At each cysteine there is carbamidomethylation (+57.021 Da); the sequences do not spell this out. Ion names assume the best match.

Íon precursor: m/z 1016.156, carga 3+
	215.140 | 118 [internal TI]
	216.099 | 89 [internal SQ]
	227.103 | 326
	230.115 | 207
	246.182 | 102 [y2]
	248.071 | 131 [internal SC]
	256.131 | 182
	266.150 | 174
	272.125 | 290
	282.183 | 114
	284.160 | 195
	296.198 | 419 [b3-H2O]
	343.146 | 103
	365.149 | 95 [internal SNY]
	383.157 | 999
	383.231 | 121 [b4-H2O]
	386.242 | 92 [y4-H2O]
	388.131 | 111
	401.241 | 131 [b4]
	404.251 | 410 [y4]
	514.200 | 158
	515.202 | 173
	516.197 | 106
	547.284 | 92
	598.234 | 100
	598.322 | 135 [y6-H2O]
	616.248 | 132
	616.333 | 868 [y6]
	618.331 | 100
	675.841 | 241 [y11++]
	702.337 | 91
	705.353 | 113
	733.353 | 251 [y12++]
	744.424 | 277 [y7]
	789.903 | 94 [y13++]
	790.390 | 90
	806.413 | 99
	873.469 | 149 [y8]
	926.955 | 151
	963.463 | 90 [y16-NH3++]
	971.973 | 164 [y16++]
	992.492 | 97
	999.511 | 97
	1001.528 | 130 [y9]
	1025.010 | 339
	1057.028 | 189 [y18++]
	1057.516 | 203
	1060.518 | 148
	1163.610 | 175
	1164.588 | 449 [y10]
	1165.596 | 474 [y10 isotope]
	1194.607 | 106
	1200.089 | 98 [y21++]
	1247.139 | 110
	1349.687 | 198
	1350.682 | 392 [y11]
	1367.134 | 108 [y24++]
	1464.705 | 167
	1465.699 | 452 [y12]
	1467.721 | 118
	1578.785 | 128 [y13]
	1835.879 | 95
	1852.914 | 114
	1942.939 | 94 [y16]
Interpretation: VTISCSASQGISNYLN[Deamidated]WYQQ[Deamidated]KPDGTVK - strong, 95%
Formula: C133H204N34O46S
Calculated mass: 3045.4390 Da
Matched intensity: 52%
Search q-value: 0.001
Observed mass: 3045.446 Da
Stretches of unproven order: V1-I3, C5-S6, A7-Q9, G10-I11, S12-Y14, P22-D23, G24-T25, V26-K27

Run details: Enzyme used for proteolysis: trypsin. The instrument was Q Exactive HF, and the fragmentation method was HCD.